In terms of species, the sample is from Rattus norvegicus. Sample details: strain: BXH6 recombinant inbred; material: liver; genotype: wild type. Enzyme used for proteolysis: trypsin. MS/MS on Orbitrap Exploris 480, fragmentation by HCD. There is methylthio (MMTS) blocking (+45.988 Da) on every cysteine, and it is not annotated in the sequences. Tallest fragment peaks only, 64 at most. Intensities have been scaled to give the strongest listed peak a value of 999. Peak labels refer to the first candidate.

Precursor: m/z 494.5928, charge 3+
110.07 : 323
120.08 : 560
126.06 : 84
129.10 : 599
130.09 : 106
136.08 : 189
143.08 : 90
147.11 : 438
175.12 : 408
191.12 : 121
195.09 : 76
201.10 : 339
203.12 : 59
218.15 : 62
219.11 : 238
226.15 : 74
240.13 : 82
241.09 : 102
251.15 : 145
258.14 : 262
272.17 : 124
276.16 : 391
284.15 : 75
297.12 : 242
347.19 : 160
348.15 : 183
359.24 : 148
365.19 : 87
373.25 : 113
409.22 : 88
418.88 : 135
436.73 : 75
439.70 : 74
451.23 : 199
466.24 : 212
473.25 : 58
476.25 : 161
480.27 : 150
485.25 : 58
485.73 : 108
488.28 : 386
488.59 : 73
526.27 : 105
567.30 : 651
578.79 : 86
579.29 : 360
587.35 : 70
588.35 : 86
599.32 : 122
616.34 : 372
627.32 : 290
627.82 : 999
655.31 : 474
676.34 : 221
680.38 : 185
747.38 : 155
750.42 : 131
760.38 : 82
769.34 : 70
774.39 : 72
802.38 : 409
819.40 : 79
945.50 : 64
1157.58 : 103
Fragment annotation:
175.12: y1 +R
272.17: y2 +P
480.27: y4 +AH
567.30: y5 +S
284.15: y5²⁺
680.38: y6 +L
526.27: b5
655.31: b6 +E
802.38: b7 +F
627.32: a6
774.39: a7
488.59: p-H2O³⁺
348.15: int. AEF
110.07: immonium H
120.08: immonium F
Call: NRPSAEFLSAHPR
Match confidence: near certain
Alternatives: n/a
Modified residues: none; Elemental formula: C64H100N22O19; Theoretical neutral mass: 1480.7535 Da; Intensity explained: 32%; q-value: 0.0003